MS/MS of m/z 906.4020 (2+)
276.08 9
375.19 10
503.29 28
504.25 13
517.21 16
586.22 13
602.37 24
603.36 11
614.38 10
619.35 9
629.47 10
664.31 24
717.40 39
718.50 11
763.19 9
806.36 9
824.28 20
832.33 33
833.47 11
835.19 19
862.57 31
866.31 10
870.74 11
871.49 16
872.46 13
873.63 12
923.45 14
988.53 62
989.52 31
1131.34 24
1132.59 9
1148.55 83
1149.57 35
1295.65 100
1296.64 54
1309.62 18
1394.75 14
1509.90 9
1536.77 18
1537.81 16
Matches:
- AAC[Carbamidomethyl]DVFC[Carbamidomethyl]VGDDVNIEK [confident, 99%]
Mods: carbamidomethylation on C3 and carbamidomethylation on C7
Precursor mass error: +1.6 ppm
Intensity explained: 78%
Cleavages seen: 11 of 15
Precursor neutral mass: 1810.789 Da
Order not shown by the fragments: A1-C3, N13-I14, E15-K16
Explained peaks: 276.08 y2, 503.29 y4, 517.21 b5, 602.37 y5, 603.36 y5 iso1, 664.31 b6, 717.40 y6, 718.50 y6 iso1, 806.36 b7-H2O, 824.28 b7, 832.33 y7, 833.47 y7 iso1, 871.49 y8-H2O, 923.45 b8, 988.53 y9, 989.52 y9 iso1, 1148.55 y10, 1149.57 y10 iso1, 1295.65 y11, 1296.64 y11 iso1, 1309.62 b12, 1394.75 y12, 1509.90 y13, 1536.77 b14, 1537.81 b14 iso1

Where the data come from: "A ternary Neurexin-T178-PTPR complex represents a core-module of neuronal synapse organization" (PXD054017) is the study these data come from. The study's record names Mus musculus and Rattus norvegicus. Sample conditions: material: brain membrane fraction; treatment: control IgG affinity purification; method: Orbitrap Elite, CID top10. Digested with trypsin. The experiment used CID for fragmentation. MS2 resolution: low (0.5 m/z tolerance).